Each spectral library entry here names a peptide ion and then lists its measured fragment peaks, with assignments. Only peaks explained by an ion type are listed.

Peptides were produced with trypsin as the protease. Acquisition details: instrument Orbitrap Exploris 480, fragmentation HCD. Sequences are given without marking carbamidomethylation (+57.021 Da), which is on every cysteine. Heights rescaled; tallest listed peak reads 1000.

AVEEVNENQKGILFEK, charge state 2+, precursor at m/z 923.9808
mz 129.1022 rel 306 label y1-H2O / mz 130.0865 rel 144 label y1-NH3 / mz 143.1178 rel 606 label a2 / mz 147.1125 rel 433 label y1 / mz 171.1127 rel 642 label b2 / mz 258.1442 rel 274 label y2-H2O / mz 259.0923 rel 317 label internal EE / mz 276.1561 rel 399 label y2
mz 300.1550 rel 414 label b3 / mz 358.1628 rel 182 label internal VEE / mz 423.2238 rel 716 label y3 / mz 429.1976 rel 912 label b4 / mz 500.2744 rel 147 label a5 / mz 528.2654 rel 244 label b5 / mz 536.3087 rel 638 label y4 / mz 642.3140 rel 145 label b6
mz 660.3489 rel 198 label y11++ / mz 706.4146 rel 507 label y6 / mz 709.8857 rel 372 label y12++ / mz 771.3539 rel 195 label b7 / mz 774.4069 rel 380 label y13++ / mz 829.9257 rel 182 label y14-H2O++ / mz 834.5103 rel 242 label y7 / mz 838.9285 rel 795 label y14++
mz 914.9664 rel 453 label precursor-H2O++ / mz 915.4675 rel 610 label precursor-NH3++ / mz 962.5629 rel 114 label y8 / mz 1076.6046 rel 452 label y9 / mz 1198.5681 rel 149 label b11 / mz 1205.6514 rel 319 label y10 / mz 1302.6705 rel 325 label y11-NH3 / mz 1311.6528 rel 382 label b12
mz 1319.6970 rel 1000 label y11 / mz 1418.7688 rel 395 label y12 / mz 1424.7417 rel 247 label b13 / mz 1547.7948 rel 169 label y13 / mz 1676.8572 rel 175 label y14
Confidence: firm, 99%

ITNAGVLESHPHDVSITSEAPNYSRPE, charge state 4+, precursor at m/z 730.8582
mz 102.0549 rel 149 label Imm-E / mz 136.0757 rel 73 label Imm-Y / mz 187.1440 rel 118 label a2 / mz 212.1030 rel 124 label internal PN / mz 215.1388 rel 150 label b2 / mz 245.1128 rel 100 label y2 / mz 329.1815 rel 48 label b3 / mz 400.2209 rel 48 label b4
mz 401.2149 rel 45 label y3 / mz 423.1933 rel 150 label y7-NH3++ / mz 431.7061 rel 911 label y7++ / mz 467.2244 rel 102 label y8++ / mz 488.2469 rel 160 label y4 / mz 651.3091 rel 234 label y5 / mz 765.3530 rel 273 label y6 / mz 770.3777 rel 145 label b15-H2O++
mz 779.3870 rel 182 label b15++ / mz 826.9168 rel 102 label b16-H2O++ / mz 835.9304 rel 72 label b16++ / mz 845.3809 rel 70 label y7-NH3 / mz 862.4062 rel 1000 label y7 / mz 877.4478 rel 87 label b17-H2O++ / mz 886.4529 rel 69 label b17++ / mz 920.9672 rel 108 label b18-H2O++
mz 933.4431 rel 104 label y8 / mz 985.4792 rel 134 label b19-H2O++ / mz 994.4931 rel 137 label b19++ / mz 1030.0044 rel 85 label b20++
Confidence: firm, 99%